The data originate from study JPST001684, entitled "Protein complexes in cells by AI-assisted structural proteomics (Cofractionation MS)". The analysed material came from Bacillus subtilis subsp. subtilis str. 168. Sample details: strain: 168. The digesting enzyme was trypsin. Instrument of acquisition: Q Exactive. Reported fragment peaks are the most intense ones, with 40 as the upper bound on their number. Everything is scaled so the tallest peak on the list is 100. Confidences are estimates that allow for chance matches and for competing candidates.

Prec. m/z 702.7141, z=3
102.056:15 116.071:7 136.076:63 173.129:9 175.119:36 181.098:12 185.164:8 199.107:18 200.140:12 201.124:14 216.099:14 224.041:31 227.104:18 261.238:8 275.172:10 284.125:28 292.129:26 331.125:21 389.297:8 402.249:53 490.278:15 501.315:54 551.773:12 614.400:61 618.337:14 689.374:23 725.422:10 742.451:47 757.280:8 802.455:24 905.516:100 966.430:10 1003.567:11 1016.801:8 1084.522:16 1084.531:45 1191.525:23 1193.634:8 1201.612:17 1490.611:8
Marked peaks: 175.119 (y1), 402.249 (y4), 501.315 (y5), 614.400 (y6), 742.451 (y7), 905.516 (y8), 199.107 (b2), 551.773 (b10(2+)), 1201.612 (b11), 725.422 (y7-17), 181.098 (b2-18), 1084.531 (b10-18), 173.129 (internal TV-28), 201.124 (internal TV), 292.129 (internal YQ), 102.056 (imm(E)), 136.076 (imm(Y))
Ranked matches:
1) TPYKGPVEETVYQLVGGLR [high, 90%]
Modifications: none
Molecular formula: C96H152N24O29
Monoisotopic mass: 2105.1157 Da
Share of listed intensity explained: 64%
Protein: Inosine-5'-monophosphate dehydrogenase (guaB, P21879)
Location: 422-440
Species: Bacillus subtilis